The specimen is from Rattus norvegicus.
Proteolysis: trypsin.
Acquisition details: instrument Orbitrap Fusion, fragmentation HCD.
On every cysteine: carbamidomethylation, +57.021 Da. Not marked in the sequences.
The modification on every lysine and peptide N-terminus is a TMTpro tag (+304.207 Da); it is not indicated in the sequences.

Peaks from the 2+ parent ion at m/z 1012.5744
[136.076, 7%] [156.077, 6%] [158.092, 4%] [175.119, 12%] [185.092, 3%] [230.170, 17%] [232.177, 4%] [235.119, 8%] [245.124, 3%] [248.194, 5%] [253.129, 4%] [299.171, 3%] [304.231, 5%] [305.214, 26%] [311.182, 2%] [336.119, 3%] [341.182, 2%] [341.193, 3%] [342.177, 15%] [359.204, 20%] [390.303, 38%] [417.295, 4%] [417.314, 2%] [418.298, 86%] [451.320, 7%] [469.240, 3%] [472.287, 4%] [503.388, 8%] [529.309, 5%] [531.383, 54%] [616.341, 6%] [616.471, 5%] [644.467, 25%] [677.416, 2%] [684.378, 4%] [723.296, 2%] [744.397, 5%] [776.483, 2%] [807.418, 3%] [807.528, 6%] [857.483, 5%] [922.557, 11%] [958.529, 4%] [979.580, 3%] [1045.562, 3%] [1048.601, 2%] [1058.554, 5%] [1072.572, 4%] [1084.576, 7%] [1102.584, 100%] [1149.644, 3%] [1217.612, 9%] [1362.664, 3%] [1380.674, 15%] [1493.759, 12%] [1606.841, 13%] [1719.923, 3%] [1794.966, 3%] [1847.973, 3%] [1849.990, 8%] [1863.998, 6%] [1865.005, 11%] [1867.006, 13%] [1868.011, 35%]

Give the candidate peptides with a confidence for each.
LLIYDGSTLQSGIPSR
Certainty: 99%

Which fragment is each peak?
175.119 y1+ | 359.204 y3+ | 472.287 y4+ | 529.309 y5+ | 616.341 y6+ | 744.397 y7+ | 857.483 y8+ | 958.529 y9+ | 1045.562 y10+ | 1102.584 y11+ | 1217.612 y12+ | 1380.674 y13+ | 1493.759 y14+ | 1606.841 y15+ | 418.298 b1+ | 531.383 b2+ | 644.467 b3+ | 807.528 b4+ | 922.557 b5+ | 979.580 b6+ | 158.092 y1-NH3+ | 245.124 y2-NH3+ | 341.193 y3-H2O+ | 342.177 y3-NH3+ | 1084.576 y11-H2O+ | 1362.664 y13-H2O+ | 1048.601 b7-H2O+ | 1149.644 b8-H2O+ | 390.303 a1+ | 503.388 a2+ | 616.471 a3+ | 185.092 internal PS | 336.119 internal YDG | 136.076 immonium Y | 305.214 tag ion